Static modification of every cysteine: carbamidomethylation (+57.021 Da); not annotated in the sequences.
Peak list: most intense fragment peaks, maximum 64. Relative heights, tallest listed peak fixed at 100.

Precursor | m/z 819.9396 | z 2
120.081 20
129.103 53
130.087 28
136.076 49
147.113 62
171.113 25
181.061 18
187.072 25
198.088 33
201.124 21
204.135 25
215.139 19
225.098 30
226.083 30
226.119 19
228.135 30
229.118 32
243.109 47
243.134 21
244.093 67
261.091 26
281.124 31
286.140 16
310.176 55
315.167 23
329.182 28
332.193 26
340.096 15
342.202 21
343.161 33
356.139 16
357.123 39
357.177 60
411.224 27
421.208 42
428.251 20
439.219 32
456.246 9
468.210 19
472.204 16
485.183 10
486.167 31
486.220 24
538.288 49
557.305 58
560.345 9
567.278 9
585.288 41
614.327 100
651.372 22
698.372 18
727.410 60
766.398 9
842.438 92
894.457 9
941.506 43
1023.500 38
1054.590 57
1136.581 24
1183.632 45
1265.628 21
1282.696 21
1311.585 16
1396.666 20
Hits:
* LGGEVELVDLGPQQGK - 99%
Theoretical neutral mass: 1637.8625 Da
Precursor error: +1.3 ppm
Explained intensity: 61%
Bonds covered: 13 of 15
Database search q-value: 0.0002
Observed mass: 1637.865 Da
Residues the ladder does not order: L1-G2, P12-Q13
Fragment ions: 147.113 -> y1, 204.135 -> y2, 332.193 -> y3, 557.305 -> y5, 614.327 -> y6, 727.410 -> y7, 842.438 -> y8, 941.506 -> y9, 1054.590 -> y10, 1183.632 -> y11, 1282.696 -> y12, 171.113 -> b2, 228.135 -> b3, 357.177 -> b4, 456.246 -> b5, 585.288 -> b6, 698.372 -> b7, 129.103 -> y1-18, 130.087 -> y1-17, 315.167 -> y3-17, 567.278 -> b6-18, 894.457 -> b9-18, 329.182 -> a4, 428.251 -> a5, 187.072 -> internal GE, 201.124 -> internal EV-28, 215.139 -> internal EL-28, 226.083 -> internal GGE-18, 226.119 -> internal PQ, 229.118 -> internal EV, 243.134 -> internal EL, 244.093 -> internal GGE, 286.140 -> internal GEV, 342.202 -> internal VEL, 343.161 -> internal GGEV
Probably co-isolated: QNMELEQDIVEYK, 2+, precursor 819.89. Ions: 243.109 -> b2, 310.176 -> y2, 439.219 -> y3, 538.288 -> y4, 651.372 -> y5, 766.398 -> y6, 1023.500 -> y8, 1136.581 -> y9, 1265.628 -> y10, 1396.666 -> y11

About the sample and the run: The proteins had been digested by trypsin. MS used: Q Exactive.